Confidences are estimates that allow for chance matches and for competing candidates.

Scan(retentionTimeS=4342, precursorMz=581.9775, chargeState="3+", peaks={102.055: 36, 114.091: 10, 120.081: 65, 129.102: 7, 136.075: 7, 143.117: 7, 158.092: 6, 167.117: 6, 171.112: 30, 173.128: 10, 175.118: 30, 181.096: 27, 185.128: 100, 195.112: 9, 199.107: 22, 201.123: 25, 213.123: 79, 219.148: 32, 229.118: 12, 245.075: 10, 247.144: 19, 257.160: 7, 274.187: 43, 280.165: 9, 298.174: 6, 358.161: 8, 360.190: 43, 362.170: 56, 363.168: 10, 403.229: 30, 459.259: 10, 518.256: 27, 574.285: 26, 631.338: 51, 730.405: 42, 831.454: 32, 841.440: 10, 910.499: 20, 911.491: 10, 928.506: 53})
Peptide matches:
- TIMIDLEPTVVDEIR - very high, 99%
Precursor mass error: -1.0 ppm
Intensity explained: 32%
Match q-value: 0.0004
Neutral mass: 1742.911 Da
Residues the ladder does not order: T1-I4, L6-E7, V11-I14
Identified fragments: 928.506 y8, 631.338 y5, 730.405 y6, 102.055 Imm-E, 831.454 y7, 175.118 y1, 574.285 b5, 910.499 y8-H2O, 459.259 b4, 280.165 internal PTV-H2O, 358.161 internal DLE, 158.092 y1-NH3, 298.174 internal PTV

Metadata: Proteins were cut into peptides with trypsin. Instrument and fragmentation method: Q Exactive, HCD.